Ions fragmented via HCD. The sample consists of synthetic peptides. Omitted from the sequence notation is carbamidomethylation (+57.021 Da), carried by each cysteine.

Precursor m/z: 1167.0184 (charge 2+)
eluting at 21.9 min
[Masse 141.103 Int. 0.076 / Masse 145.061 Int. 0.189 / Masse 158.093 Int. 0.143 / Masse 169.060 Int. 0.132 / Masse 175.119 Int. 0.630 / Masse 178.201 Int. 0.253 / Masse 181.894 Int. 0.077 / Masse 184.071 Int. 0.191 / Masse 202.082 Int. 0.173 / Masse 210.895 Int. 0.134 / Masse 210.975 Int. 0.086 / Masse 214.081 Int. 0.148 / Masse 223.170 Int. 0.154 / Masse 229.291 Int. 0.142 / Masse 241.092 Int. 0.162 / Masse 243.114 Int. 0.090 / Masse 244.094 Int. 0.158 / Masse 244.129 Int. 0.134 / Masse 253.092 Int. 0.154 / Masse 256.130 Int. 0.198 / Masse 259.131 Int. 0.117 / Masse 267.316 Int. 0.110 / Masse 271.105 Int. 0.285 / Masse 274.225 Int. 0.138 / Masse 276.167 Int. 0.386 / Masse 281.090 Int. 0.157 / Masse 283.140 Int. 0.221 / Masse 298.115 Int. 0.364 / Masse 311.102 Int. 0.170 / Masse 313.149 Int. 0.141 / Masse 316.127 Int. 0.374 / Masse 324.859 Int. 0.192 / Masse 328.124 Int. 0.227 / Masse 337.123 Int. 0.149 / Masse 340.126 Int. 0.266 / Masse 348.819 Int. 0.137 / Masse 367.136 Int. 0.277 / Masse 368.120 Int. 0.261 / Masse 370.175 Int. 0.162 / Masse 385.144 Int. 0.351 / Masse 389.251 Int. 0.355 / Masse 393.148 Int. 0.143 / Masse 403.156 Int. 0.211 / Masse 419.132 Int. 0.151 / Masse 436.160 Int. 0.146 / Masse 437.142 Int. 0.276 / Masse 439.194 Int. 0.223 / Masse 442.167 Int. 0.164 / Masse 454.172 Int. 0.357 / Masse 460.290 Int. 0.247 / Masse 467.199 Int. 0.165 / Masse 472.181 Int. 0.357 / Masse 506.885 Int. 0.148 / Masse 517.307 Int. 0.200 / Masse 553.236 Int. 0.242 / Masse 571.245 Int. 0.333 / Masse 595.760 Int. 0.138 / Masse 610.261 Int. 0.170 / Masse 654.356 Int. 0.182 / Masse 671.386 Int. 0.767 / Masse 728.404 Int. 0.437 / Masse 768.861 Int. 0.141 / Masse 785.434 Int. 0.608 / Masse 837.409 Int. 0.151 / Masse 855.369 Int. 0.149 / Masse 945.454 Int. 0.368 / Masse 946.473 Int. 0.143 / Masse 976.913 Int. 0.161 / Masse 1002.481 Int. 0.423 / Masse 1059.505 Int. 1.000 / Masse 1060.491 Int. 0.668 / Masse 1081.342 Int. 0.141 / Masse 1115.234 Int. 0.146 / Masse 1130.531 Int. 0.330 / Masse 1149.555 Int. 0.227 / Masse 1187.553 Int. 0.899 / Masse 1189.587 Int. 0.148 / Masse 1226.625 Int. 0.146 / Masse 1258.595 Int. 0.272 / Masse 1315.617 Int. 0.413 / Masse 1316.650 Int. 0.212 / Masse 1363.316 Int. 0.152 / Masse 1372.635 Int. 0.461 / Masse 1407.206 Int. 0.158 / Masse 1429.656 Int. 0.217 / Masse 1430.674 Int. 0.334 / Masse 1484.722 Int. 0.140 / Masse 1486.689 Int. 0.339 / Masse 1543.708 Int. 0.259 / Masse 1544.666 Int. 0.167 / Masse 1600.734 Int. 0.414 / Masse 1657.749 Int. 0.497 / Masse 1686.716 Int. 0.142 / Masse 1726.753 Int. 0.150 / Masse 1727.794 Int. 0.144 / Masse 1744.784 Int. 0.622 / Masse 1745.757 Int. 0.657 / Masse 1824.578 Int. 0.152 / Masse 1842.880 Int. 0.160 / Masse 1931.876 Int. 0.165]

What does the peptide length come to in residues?
31 residues long.

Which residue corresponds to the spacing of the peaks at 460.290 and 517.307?
Delta = 57.017; match: glycine (G) (residue mass 57.021).

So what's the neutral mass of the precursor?
Result 2332.022 Da; calc: (m/z − 1.00728) × 2.

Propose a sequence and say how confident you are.
SGGGGSSVSGGGGGGGAGAGGCGGPGGALTR, probability 0.99

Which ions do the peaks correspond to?
175.119 y1, 276.167 y2, 389.251 y3, 460.290 y4, 517.307 y5, 671.386 y7, 728.404 y8, 785.434 y9, 945.454 y10, 1002.481 y11, 1059.505 y12, 1130.531 y13, 1187.553 y14, 1258.595 y15, 1315.617 y16, 1372.635 y17, 1429.656 y18, 1486.689 y19, 1543.708 y20, 1600.734 y21, 1657.749 y22, 1744.784 y23, 145.061 b2, 202.082 b3, 316.127 b5, 403.156 b6, 158.093 y1-NH3, 654.356 y7-NH3, 1726.753 y23-H2O, 184.071 b3-H2O, 241.092 b4-H2O, 298.115 b5-H2O, 385.144 b6-H2O, 472.181 b7-H2O, 571.245 b8-H2O, 244.129 VSG internal, 283.140 PGGA internal

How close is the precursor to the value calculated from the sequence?
Computed m/z 1167.0178, giving +0.5 ppm error.

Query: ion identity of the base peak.
Ion y12 is the peak at m/z 1059.505: the last 12 residues (GGCGGPGGALTR), charge 1+.

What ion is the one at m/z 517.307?
The signal at m/z 517.307 is annotated y5: the last 5 residues (GALTR), charge 1+.